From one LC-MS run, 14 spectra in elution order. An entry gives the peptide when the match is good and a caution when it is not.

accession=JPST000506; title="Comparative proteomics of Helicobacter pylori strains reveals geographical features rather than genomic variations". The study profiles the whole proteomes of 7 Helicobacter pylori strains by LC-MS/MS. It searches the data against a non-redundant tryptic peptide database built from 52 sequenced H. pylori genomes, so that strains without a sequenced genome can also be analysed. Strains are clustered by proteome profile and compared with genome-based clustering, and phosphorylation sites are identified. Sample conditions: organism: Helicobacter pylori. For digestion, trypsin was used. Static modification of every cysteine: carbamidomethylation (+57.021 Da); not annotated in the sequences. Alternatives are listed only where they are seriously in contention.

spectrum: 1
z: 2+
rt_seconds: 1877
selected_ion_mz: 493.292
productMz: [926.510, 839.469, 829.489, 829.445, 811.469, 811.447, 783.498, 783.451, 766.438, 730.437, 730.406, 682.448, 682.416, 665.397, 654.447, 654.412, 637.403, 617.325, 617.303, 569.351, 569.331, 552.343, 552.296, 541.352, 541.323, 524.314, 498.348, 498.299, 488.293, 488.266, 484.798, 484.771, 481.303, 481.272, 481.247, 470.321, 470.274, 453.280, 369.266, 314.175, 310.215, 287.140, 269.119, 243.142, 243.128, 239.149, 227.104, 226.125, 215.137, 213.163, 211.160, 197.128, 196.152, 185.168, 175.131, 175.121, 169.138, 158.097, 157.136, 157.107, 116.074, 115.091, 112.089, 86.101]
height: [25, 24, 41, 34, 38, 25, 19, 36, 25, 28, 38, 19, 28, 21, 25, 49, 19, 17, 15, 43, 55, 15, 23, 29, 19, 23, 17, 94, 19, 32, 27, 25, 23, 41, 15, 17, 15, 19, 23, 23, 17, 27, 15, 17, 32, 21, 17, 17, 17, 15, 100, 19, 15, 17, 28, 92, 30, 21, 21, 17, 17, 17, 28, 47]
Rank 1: RVLEAIER
Probability correct: 99%
Neutral mass: 984.569 Da
Residues whose order the peaks leave open: none
Fragment annotation: y(1)-H2O 157.11 | y(1) 175.12 | b(2)-NH3 239.15 | y(2)-NH3 287.14 | b(3) 369.27 | y(4)-H2O 470.27 | b(4)-NH3 481.27 | precursor-NH3^2 484.77 | b(4) 498.30 | b(5) 569.33 | y(5) 617.33 | b(6)-NH3 665.40 | b(6) 682.42 | y(6) 730.41 | b(7) 811.47 | y(7) 829.49

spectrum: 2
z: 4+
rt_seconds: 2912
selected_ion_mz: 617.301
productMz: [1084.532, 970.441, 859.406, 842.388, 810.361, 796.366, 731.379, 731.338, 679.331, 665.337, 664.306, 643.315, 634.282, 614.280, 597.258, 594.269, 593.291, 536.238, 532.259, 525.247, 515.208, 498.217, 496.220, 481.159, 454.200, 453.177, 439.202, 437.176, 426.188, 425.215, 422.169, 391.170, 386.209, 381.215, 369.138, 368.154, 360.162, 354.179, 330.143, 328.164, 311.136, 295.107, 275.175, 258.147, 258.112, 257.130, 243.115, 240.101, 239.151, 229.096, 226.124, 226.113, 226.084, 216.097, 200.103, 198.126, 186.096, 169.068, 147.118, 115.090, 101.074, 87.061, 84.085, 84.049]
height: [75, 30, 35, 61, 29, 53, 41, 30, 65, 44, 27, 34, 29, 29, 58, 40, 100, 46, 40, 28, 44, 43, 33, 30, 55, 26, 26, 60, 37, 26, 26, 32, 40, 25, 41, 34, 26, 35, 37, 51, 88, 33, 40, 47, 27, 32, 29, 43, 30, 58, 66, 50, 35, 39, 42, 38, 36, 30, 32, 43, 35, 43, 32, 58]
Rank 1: ANTNNVTPQNNLTPQQAQQEQK
Probability correct: 60%
Neutral mass: 2465.175 Da
Fragment annotation: y(2)-NH3 258.15 | y(2) 275.18 | y(3)-H2O 386.21 | PQQA internal 425.22 | PQNN internal 454.20 | b(5) 515.21 | y(4) 532.26 | y(10)^2 593.29 | b(6)-NH3 597.26 | b(6) 614.28 | y(5)-NH3 643.32 | y(6) 731.38 | y(7)-NH3 842.39 | y(7) 859.41 | y(8)-NH3 970.44 | y(9) 1084.53

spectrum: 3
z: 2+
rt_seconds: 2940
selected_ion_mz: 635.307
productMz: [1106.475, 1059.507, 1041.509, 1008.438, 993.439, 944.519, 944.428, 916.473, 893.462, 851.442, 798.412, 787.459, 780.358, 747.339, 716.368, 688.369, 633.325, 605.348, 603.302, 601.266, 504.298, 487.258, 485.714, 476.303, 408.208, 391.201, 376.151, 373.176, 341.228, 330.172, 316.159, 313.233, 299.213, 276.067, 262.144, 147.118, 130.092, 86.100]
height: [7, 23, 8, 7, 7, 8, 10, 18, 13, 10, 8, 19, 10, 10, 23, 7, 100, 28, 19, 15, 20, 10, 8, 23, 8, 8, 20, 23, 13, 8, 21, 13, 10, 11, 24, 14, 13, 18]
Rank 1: RALYEM(ox)VEDK
Probability correct: 98%
Neutral mass: 1268.599 Da
Residues whose order the peaks leave open: R1-L3, V7-E8, D9-K10
Fragment annotation: y(2) 262.14 | a(3) 313.23 | b(3) 341.23 | y(3)-H2O 373.18 | EM(ox)V internal 376.15 | b(4)-NH3 487.26 | b(4) 504.30 | b(5) 633.33 | b(6)-CH4SO 716.37 | b(6) 780.36 | b(9)-CH4SO 1059.51 | b(9)-NH3 1106.48

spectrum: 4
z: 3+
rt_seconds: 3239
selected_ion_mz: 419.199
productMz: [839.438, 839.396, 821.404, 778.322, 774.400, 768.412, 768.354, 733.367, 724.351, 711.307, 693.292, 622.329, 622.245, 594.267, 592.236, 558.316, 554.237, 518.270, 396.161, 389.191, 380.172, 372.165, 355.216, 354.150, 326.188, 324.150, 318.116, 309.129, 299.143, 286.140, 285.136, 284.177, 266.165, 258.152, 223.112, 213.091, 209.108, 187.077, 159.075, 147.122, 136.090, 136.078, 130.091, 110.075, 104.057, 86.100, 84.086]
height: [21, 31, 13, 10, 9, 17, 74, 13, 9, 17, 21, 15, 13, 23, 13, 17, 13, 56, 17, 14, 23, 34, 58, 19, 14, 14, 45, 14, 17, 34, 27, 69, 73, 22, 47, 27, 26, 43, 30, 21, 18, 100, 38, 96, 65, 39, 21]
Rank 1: MGEVASYYAHK
Probability correct: 95%
Neutral mass: 1254.575 Da
Residues whose order the peaks leave open: M1-E3, S6-Y7, Y8-A9, H10-K11
Fragment annotation: Y immonium 136.08 | y(2) 284.18 | GEV internal 286.14 | b(3) 318.12 | YAH internal 372.17 | y(4) 518.27 | y(6) 768.35 | y(7)-H2O 821.40 | y(7) 839.40

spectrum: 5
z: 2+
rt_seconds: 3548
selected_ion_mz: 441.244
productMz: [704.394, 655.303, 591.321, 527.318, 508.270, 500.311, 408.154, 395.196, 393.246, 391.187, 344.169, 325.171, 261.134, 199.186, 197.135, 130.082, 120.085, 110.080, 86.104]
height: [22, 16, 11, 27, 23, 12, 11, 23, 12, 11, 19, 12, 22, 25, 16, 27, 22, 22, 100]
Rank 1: LIM(ox)LM(ox)TK
Probability correct: 90%
Neutral mass: 880.473 Da
Residues whose order the peaks leave open: M5-K7
Fragment annotation: y(3) 395.20 | y(4) 508.27 | y(5)-CH4SO 591.32 | y(5) 655.30

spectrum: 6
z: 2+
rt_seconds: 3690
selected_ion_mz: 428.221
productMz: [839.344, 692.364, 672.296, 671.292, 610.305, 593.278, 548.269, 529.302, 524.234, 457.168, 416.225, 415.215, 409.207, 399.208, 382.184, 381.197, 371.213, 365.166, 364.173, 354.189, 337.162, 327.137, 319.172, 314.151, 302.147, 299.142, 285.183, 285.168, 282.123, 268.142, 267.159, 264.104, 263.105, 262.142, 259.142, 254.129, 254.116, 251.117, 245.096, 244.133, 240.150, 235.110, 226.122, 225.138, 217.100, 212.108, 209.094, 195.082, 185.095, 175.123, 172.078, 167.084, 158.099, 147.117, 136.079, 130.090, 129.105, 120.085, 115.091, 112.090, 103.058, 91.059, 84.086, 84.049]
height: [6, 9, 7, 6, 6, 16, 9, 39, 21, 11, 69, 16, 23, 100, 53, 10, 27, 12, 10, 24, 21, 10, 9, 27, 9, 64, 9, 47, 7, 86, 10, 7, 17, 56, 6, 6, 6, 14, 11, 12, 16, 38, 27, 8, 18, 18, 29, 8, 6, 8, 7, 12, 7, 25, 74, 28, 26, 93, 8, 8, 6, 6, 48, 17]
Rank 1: YYLPSGR
Probability correct: 90%
Neutral mass: 854.427 Da
Residues whose order the peaks leave open: S5-R7
Fragment annotation: a(2) 299.14 | y(3)-NH3 302.15 | y(3) 319.17 | b(2) 327.14 | y(4) 416.23 | y(5) 529.30 | y(6) 692.36
Another precursor seems to contribute: QRNPNFDFDK (3+), giving b(2) 285.17 | b(3) 399.21 | y(3) 409.21 | y(4) 524.23 | b(5) 610.31

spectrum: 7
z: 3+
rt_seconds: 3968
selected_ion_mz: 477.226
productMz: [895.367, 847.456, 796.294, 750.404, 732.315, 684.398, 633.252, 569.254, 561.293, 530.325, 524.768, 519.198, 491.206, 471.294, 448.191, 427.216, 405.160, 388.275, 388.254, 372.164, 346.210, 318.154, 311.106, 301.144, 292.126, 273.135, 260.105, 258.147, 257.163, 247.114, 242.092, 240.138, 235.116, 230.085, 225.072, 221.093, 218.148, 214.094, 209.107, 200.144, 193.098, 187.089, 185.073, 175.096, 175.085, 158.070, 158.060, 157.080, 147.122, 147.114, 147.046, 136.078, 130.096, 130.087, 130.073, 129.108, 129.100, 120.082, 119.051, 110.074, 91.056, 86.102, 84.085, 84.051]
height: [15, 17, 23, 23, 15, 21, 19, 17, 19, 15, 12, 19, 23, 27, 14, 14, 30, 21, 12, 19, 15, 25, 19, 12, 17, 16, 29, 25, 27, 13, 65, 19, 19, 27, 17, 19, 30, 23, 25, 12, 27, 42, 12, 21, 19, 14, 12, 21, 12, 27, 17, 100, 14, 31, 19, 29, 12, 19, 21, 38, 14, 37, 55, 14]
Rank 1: YM(ox)AHYNVM(ox)GLAK
Probability correct: 99%
Neutral mass: 1428.656 Da
Residues whose order the peaks leave open: Y1-M2, Y5-N6, G9-L10
Fragment annotation: H immonium 110.07 | y(1)-NH3 130.09 | Y immonium 136.08 | y(1) 147.11 | y(2) 218.15 | b(4)^2 260.11 | b(2) 311.11 | AHY internal 372.16 | y(4) 388.25 | b(7)^2 448.19 | y(5)-CH4SO 471.29 | a(4) 491.21 | b(4) 519.20 | y(9)^2 524.77 | y(7)-CH4SO 684.40 | b(6) 796.29 | b(7) 895.37

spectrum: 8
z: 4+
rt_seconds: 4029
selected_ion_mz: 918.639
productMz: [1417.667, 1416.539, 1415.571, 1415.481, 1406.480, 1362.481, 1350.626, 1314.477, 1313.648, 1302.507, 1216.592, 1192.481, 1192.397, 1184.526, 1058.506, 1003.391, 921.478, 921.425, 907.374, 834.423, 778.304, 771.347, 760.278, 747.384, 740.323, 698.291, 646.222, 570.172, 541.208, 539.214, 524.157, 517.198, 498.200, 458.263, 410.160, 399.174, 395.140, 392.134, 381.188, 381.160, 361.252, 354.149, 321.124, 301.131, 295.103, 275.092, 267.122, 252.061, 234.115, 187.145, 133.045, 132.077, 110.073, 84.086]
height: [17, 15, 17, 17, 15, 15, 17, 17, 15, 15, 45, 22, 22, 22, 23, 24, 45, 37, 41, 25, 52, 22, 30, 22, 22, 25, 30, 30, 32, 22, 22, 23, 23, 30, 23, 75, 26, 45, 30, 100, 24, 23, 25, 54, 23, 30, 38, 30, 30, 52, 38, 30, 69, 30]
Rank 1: NFHYTDENGNGTTINCGGSTNSNGTHSSNGTNTLK
Probability correct: 90%
Neutral mass: 3670.527 Da
Residues whose order the peaks leave open: N1-H3, Y4-D6, N8-N10, G11-N21, S22-N23, G24-T25, S28-K35
Fragment annotation: H immonium 110.07 | b(3)-H2O 381.16 | b(3) 399.17 | y(4)-NH3 458.26 | b(6) 778.30 | y(8) 834.42 | b(7) 907.37 | y(9) 921.48 | b(8)-H2O 1003.39 | y(10) 1058.51 | b(10) 1192.48 | y(12) 1216.59 | y(14) 1417.67

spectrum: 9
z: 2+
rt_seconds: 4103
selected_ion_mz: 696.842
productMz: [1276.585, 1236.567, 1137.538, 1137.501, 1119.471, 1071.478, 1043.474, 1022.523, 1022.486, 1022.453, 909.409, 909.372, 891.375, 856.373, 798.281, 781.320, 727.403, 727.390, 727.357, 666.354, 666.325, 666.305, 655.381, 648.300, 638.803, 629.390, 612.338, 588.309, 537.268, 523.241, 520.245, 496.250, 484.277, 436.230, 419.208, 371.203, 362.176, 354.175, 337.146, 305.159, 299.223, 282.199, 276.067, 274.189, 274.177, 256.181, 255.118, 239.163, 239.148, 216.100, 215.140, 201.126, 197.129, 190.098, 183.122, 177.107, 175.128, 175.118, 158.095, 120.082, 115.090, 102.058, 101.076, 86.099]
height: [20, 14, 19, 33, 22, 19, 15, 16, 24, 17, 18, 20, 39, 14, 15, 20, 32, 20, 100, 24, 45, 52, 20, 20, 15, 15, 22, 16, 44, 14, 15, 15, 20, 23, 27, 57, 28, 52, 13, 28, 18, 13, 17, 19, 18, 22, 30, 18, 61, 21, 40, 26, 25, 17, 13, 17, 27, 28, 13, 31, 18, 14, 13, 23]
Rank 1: VRDLQDETGGFR
Probability correct: 99%
Neutral mass: 1391.669 Da
Residues whose order the peaks leave open: V1-R2, G9-F11
Fragment annotation: F immonium 120.08 | y(1)-NH3 158.10 | y(1) 175.12 | b(2)-NH3 239.15 | b(2) 256.18 | y(2)-NH3 305.16 | b(3)-NH3 354.18 | y(3)-NH3 362.18 | b(3) 371.20 | y(4)-NH3 419.21 | y(4) 436.23 | y(5)-NH3 520.25 | y(5) 537.27 | b(5) 612.34 | y(11)-NH3^2 638.80 | y(6)-H2O 648.30 | y(6) 666.33 | y(8) 909.41 | y(9) 1022.49 | y(10) 1137.50 | y(11)-NH3 1276.59

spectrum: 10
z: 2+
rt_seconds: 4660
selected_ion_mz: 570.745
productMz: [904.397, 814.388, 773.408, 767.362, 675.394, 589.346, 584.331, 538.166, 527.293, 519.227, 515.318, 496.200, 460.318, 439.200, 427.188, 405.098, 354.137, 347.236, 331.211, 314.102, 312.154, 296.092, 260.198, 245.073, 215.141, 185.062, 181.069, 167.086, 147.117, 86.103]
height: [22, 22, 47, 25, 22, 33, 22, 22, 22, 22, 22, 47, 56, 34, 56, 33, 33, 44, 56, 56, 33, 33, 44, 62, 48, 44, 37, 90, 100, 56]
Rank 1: EM(ox)CDELSIK
Probability correct: 90%
Neutral mass: 1139.475 Da
Residues whose order the peaks leave open: E1-D4, I8-K9
Fragment annotation: y(2) 260.20 | y(3) 347.24 | y(4) 460.32 | y(5) 589.35

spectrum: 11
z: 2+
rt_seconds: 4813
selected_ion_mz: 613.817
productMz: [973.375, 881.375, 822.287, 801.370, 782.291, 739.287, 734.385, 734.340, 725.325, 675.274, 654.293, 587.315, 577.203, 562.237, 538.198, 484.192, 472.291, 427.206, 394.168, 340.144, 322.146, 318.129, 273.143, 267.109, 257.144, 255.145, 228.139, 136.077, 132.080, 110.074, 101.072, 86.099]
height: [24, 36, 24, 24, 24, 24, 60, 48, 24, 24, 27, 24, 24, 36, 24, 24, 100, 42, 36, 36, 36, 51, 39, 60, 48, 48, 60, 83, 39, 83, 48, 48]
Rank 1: LNQHFDLSPR
Probability correct: 90%
Neutral mass: 1225.619 Da
Residues whose order the peaks leave open: L1-H4, L7-R10
Fragment annotation: L/I immonium 86.10 | Q immonium 101.07 | H immonium 110.07 | y(2)-NH3 255.15 | y(4) 472.29 | y(5) 587.32 | y(6) 734.39

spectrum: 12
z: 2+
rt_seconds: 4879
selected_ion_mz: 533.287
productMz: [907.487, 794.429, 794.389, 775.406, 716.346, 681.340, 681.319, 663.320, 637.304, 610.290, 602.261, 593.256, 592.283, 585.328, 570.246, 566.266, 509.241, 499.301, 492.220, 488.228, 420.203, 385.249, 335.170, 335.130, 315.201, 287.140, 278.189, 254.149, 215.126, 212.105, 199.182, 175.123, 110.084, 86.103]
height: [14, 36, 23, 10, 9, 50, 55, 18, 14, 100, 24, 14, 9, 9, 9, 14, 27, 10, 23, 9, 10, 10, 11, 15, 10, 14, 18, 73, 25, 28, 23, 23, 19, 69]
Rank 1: GTLLATGGYGR
Probability correct: 99%
Neutral mass: 1064.559 Da
Residues whose order the peaks leave open: G1-T2, G7-R11
Fragment annotation: b(3)-H2O 254.15 | b(4) 385.25 | y(5)-NH3 492.22 | y(5) 509.24 | y(6)-H2O 592.28 | y(6)-NH3 593.26 | y(6) 610.29 | y(7)-H2O 663.32 | y(7) 681.34 | y(8) 794.43 | y(9) 907.49

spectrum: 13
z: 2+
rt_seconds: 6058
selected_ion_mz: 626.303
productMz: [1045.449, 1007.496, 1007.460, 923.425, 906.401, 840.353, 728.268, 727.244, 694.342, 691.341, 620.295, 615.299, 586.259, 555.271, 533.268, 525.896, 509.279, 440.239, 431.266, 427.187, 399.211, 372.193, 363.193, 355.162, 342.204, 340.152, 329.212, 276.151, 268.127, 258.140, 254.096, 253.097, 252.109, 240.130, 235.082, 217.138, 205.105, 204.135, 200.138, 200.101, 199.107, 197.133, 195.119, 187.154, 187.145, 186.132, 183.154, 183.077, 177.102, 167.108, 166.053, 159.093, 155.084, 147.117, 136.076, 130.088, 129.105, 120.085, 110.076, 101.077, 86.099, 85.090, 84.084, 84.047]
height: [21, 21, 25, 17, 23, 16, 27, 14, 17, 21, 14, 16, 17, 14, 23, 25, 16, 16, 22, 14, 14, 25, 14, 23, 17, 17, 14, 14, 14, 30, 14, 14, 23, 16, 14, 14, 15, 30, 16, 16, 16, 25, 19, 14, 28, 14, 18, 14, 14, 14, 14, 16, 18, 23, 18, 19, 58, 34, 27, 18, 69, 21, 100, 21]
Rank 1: FPTSQASAWEK
Probability correct: 90%
Neutral mass: 1250.591 Da
Residues whose order the peaks leave open: F1-P2, T3-Q5, A8-W9, E10-K11
Fragment annotation: y(1)-NH3 130.09 | W immonium 159.09 | y(2)-H2O 258.14 | y(2) 276.15 | y(4) 533.27 | y(5) 620.30 | y(6) 691.34 | y(9) 1007.50

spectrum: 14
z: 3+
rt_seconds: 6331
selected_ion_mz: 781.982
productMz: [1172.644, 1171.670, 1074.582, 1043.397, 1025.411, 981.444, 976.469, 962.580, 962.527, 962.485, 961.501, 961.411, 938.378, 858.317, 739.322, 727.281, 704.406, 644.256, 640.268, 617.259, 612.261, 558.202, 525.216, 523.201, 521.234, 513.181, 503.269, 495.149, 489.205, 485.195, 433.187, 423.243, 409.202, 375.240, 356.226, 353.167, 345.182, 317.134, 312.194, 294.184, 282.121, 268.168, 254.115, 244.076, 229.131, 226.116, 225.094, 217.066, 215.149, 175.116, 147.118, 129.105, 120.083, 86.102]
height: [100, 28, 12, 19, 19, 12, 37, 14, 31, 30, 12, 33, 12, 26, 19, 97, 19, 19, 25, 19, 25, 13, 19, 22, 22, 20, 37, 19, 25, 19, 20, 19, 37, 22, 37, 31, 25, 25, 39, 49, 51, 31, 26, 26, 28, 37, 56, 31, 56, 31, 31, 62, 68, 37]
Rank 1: SHGACVDMQGFESCM(ox)QEQVK
Probability correct: 90%
Neutral mass: 2342.924 Da
Residues whose order the peaks leave open: S1-H2, A4-C5, Q9-G10, F11-K20
Fragment annotation: F immonium 120.08 | b(2) 225.09 | b(3) 282.12 | y(3)-H2O 356.23 | b(5) 513.18 | b(6) 612.26 | b(7) 727.28 | b(8) 858.32 | b(10)-H2O 1025.41 | b(10) 1043.40